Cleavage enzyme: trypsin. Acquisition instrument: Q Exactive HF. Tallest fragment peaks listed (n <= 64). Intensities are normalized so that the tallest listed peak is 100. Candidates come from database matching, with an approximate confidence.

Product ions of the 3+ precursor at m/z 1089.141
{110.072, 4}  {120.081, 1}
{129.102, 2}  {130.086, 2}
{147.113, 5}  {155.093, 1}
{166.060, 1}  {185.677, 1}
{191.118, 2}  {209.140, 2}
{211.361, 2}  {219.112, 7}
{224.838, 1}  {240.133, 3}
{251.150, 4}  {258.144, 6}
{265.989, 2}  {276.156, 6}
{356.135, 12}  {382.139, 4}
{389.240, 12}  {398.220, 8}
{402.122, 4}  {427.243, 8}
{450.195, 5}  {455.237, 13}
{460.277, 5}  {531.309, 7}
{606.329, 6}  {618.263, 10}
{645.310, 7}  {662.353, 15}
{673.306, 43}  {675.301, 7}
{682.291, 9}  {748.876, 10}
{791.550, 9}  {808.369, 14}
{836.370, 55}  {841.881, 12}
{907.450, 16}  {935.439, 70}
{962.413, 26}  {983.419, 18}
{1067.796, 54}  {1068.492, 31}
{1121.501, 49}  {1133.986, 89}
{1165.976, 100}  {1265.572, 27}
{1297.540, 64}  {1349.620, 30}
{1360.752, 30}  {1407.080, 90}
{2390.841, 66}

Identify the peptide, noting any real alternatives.
AFVHW[+31.9898]YVGEGM[+15.9949]EEGEFSEAREDMAALEK - high, 90%

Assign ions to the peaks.
147.113 [y1+], 276.156 [y2+], 389.240 [y3+], 460.277 [y4+], 531.309 [y5+], 662.353 [y6+], 1349.620 [y12+], 841.881 [y15++], 1165.976 [y21++], 983.419 [y25+++], 219.112 [b2+], 455.237 [b4+], 673.306 [b5+], 836.370 [b6+], 935.439 [b7+], 1121.501 [b9+], 129.102 [y1-H2O+], 130.086 [y1-NH3+], 258.144 [y2-H2O+], 962.413 [y17-NH3++], 1133.986 [y21-CH4SO++], 191.118 [a2+], 427.243 [a4+], 645.310 [a5+], 808.369 [a6+], 356.135 [internal-HW[+31.9898]], 382.139 [internal-W[+31.9898]Y], 618.263 [internal-VHW[+31.9898]Y], 110.072 [imm H], 120.081 [imm F]